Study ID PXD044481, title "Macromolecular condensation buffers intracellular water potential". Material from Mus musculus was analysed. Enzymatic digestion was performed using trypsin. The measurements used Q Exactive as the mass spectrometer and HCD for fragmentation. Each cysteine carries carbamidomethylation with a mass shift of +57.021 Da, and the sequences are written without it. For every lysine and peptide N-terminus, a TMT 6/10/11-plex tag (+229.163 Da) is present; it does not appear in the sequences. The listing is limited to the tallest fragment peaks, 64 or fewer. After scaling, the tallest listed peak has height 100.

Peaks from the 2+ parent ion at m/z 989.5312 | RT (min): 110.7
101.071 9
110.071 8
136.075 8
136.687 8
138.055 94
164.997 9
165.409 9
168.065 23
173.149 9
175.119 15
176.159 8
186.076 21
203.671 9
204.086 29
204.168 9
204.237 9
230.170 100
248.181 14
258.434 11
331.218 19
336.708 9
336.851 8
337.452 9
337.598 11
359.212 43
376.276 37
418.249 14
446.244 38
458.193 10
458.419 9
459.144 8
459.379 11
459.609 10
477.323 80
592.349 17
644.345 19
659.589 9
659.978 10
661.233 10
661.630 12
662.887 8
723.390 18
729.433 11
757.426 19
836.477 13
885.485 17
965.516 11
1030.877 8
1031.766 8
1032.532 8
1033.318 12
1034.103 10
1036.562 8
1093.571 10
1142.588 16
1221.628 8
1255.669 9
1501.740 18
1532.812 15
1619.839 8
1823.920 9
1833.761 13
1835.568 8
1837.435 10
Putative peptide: ESPTLQQELMDTK (very strong, 99%)
Theoretical neutral mass: 1977.0494 Da
Error: -0.8 ppm
Share of listed intensity explained: 51%
Bonds covered: 11 of 12
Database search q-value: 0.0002
From protein: MKIAA4127 protein (Bltp3a, Q570Z6)
Protein positions: 1472-1484
Taxon: Mus musculus
Stretches of unproven order: P3-T4
Fragment assignments: 101.071 is Q immonium; 230.170 is whole tag; 331.218 is a1; 359.212 is b1; 376.276 is y1; 418.249 is a2; 446.244 is b2; 477.323 is y2; 592.349 is y3; 644.345 is b4; 723.390 is y4; 729.433 is a5; 757.426 is b5; 836.477 is y5; 885.485 is b6; 965.516 is y6; 1093.571 is y7; 1142.588 is b8; 1221.628 is y8; 1255.669 is b9; 1501.740 is b11; 1532.812 is y11; 1619.839 is y12